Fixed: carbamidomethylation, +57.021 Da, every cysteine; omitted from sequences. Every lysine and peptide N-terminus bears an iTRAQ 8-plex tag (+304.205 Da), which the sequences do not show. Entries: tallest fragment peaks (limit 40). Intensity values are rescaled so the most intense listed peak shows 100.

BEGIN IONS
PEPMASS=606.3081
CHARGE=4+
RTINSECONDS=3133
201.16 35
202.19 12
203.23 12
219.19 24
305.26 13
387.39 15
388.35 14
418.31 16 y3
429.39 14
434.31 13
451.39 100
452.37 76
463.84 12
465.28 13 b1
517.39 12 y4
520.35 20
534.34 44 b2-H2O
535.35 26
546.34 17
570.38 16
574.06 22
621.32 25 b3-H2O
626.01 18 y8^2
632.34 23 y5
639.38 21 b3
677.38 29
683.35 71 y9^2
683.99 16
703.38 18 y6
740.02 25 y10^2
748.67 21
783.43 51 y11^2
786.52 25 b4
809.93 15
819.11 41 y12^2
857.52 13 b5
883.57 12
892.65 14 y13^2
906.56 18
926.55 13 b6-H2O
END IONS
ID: CSSFASLDDKADVNER (prob. 99%)
PTMs: only the fixed ones
Chemical formula: C87[13C]14H164N28[15N]2O36S
Bonds covered: 11 of 15
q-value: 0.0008
Observed mass: 2421.203 Da
Order not shown by the fragments: D9-K10, N14-R16

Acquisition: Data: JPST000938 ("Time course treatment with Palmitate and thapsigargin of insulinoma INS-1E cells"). The sample derives from Rattus rattus. Digested with trypsin. The instrument in this experiment was LTQ Orbitrap Velos; ions were fragmented by CID. Expect fragment mass errors of up to 0.5 m/z.